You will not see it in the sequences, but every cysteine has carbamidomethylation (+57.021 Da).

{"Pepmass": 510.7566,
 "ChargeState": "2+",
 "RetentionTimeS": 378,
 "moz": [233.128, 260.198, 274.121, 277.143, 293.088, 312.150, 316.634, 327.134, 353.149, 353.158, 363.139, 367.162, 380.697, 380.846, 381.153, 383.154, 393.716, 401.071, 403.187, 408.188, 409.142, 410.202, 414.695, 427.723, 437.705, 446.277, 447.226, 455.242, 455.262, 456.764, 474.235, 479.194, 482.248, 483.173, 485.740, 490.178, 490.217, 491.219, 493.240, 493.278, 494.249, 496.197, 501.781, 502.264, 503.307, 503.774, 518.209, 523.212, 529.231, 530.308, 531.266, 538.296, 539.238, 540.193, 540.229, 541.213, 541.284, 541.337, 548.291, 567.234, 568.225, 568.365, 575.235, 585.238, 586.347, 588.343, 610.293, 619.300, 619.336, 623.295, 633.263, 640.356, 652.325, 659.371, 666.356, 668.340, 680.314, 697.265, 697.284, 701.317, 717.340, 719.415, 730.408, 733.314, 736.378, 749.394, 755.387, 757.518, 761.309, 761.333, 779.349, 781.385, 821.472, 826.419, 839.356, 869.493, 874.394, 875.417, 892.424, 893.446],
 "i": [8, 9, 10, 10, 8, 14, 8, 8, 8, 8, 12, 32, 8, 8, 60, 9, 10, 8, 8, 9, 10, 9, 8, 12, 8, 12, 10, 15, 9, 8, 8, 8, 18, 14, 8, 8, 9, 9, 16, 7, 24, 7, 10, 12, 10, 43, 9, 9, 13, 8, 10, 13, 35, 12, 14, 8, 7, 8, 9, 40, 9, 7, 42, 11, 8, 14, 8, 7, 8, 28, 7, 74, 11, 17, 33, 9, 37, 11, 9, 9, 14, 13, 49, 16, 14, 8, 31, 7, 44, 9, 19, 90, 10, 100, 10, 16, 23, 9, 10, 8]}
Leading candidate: GHADHGWLK
Confidence in the match: 0.99
Modified residues: none
Formula: C46H65N15O12
Precursor mass error: +4.8 ppm
Explained intensity: 29%
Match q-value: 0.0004
Precursor neutral mass: 1019.499 Da
Order not fixed by the main ion series: none
Interpreted peaks: 260.20 (y2); 353.16 (a4); 363.14 (b4-H2O); 381.15 (b4); 437.71 (b8 2+); 446.28 (y3); 482.25 (y8 2+); 490.22 (a5); 496.20 (internal-DHGW); 503.31 (y4); 518.21 (b5); 575.24 (b6); 640.36 (y5); 755.39 (y6); 761.31 (b7); 826.42 (y7); 874.39 (b8)

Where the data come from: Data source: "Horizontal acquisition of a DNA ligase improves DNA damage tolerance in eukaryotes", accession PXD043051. Sample: Adineta vaga. Proteins were proteolysed with trypsin. Mass spectrometer used: timsTOF Pro.